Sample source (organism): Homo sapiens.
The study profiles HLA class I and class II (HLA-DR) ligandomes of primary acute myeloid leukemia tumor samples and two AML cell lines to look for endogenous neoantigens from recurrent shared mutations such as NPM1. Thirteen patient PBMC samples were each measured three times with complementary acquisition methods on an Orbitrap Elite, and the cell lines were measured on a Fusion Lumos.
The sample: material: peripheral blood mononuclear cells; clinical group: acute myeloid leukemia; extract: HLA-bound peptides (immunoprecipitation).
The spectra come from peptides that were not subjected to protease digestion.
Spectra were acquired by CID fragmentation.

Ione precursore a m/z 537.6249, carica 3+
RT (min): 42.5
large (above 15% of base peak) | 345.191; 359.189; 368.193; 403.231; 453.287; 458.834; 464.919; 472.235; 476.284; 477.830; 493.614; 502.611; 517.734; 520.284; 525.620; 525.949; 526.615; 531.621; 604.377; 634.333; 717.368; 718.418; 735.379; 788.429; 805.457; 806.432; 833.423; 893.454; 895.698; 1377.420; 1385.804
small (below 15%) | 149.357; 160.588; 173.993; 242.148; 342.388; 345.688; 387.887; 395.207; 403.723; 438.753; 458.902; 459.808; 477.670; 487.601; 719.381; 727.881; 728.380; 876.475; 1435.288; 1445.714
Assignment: RLSYNTASNKTRLS
Assignment confidence: 99%
Formula: C67H115N23O23
Error: -0.5 ppm
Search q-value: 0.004
Protein match: Large ribosomal subunit protein eL34 (RPL34, P49207)
Residues: 10-23
Taxon: Homo sapiens
Residues whose order the peaks leave open: L2-Y4, T11-S14
Matched peaks: 359.189 [b6-H2O 2+] | 368.193 [b6 2+] | 403.231 [y7 2+] | 438.753 [y8 2+] | 476.284 [y4] | 520.284 [b4] | 531.621 [p-H2O 3+] | 604.377 [y5] | 634.333 [b5] | 717.368 [b6-H2O] | 718.418 [y6] | 719.381 [y13-NH3 2+] | 727.881 [y13 2+] | 728.380 [y13 2+ isotope] | 735.379 [b6] | 788.429 [y7-NH3] | 805.457 [y7] | 876.475 [y8] | 893.454 [b8]